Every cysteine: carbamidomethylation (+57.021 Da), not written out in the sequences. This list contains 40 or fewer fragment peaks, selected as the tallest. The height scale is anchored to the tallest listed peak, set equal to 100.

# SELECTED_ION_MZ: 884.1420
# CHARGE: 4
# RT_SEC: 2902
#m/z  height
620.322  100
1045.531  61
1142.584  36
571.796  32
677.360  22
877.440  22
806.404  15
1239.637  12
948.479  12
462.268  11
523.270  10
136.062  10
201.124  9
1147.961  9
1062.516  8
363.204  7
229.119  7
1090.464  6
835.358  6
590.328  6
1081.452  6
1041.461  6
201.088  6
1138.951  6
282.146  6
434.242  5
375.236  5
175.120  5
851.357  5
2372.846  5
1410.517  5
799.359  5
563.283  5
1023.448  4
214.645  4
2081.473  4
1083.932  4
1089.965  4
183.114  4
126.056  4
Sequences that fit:
- EVAENQQNQSS[Phospho]DPEEEKGSQPPPAAESQSSLR (55%)
- EVAENQQNQS[Phospho]SDPEEEKGSQPPPAAESQSSLR (40%)
Species: Homo sapiens
Peak annotations, taking the likeliest candidate:
* 175.120 = y1
* 201.088 = internal AE
* 201.124 = a2
* 229.119 = b2
* 282.146 = b3-H2O
* 363.204 = internal PPPA
* 375.236 = y3
* 434.242 = internal PPPAA
* 462.268 = y4
* 523.270 = y10++
* 563.283 = y11-NH3++
* 571.796 = y11++
* 590.328 = y5
* 620.322 = y12++
* 677.360 = y6
* 799.359 = b7
* 806.404 = y7
* 877.440 = y8
* 948.479 = y9
* 1023.448 = b9-H2O
* 1041.461 = b9
* 1045.531 = y10
* 1062.516 = y20++
* 1083.932 = b19++
* 1138.951 = b20-H2O++
* 1142.584 = y11
* 1147.961 = b20++
* 1239.637 = y12
* 1410.517 = b12

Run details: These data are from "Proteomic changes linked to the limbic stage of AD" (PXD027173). The specimen is from Homo sapiens. Sample details: material: brain tissue, perirhinal cortex; clinical group: Alzheimer's disease (Braak stage III-IV); extract: Fe(III)-IMAC phosphopeptide enrichment. Proteolysis: trypsin. The instrument was Q Exactive HF, and the fragmentation method was HCD.